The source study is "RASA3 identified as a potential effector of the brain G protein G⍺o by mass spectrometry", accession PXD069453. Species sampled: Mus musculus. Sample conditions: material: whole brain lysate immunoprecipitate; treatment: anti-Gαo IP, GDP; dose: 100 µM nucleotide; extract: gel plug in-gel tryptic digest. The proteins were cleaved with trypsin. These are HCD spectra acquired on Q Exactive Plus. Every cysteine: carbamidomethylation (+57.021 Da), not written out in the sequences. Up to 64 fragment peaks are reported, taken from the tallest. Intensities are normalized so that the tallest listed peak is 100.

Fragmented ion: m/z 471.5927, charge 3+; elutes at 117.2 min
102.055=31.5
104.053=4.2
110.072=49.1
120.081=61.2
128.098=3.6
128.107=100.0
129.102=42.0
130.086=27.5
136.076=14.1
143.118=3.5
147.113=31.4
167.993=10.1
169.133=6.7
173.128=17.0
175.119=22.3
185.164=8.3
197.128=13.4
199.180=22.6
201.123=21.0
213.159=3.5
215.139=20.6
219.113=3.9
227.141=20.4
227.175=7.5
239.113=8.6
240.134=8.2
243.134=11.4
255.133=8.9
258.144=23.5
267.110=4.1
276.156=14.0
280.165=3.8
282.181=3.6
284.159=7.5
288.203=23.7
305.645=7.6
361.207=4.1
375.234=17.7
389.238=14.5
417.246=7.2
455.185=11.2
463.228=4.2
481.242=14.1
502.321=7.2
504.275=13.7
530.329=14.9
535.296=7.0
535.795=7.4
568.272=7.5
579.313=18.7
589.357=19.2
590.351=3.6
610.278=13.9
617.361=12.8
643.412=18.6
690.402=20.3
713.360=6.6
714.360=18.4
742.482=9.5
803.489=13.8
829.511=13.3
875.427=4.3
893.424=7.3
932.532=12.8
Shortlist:
- [Acetyl]-LSTHELTSLLEK (prob. 0.90)
Modified residues: acetylation on the N-terminus
Molecular formula: C62H105N15O22
Monoisotopic mass: 1411.7559 Da
Error: +0.3 ppm
Cleavages seen: 10 of 11
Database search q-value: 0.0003
Order taken from the database: L1-S2
Fragment ions: E immonium 102.055, H immonium 110.072, a1 128.107, y1-H2O 129.102, y1-NH3 130.086, y1 147.113, int. SL-CO 173.128, int. LL-CO 199.180, int. SL 201.123, a2 215.139, int. LL 227.175, int. TH 239.113, b2 243.134, y2-H2O 258.144, int. HE 267.110, y2 276.156, b5(2+) 305.645, y3 389.238, int. STHE 455.185, b4-H2O 463.228, b4 481.242, y4 502.321, y9(2+) 535.296, y9(2+) iso1 535.795, y5 589.357, b5 610.278, y6 690.402, y7 803.489, b8-H2O 893.424, y8 932.532